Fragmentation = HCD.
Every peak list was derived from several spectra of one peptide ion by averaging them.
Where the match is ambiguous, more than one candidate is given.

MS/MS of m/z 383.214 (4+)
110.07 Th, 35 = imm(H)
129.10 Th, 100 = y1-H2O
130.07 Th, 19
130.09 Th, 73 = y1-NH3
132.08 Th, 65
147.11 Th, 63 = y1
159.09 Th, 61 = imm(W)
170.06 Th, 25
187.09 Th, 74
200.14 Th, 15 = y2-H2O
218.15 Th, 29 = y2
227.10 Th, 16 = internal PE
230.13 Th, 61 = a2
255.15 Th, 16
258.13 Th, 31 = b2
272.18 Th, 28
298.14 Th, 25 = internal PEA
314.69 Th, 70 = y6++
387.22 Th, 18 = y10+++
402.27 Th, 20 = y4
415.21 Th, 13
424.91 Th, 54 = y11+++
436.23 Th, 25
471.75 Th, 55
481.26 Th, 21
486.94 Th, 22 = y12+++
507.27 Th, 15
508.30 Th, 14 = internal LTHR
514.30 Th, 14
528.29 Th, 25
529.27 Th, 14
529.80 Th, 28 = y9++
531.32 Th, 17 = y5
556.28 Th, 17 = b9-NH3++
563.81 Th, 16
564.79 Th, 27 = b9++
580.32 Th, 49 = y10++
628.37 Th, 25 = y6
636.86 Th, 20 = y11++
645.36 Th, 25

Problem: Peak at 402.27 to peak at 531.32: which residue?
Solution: Taking the difference yields 129.05, in agreement with glutamate (E), residue mass 129.04.

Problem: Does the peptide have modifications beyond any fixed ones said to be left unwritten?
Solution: No, nothing to report.

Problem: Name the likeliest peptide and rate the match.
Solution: AWLTHRHPEALAK
Confidence in the match: 99%

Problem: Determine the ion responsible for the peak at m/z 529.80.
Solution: m/z 529.80 is due to y9++, that is, the last 9 residues (HRHPEALAK), charge 2+.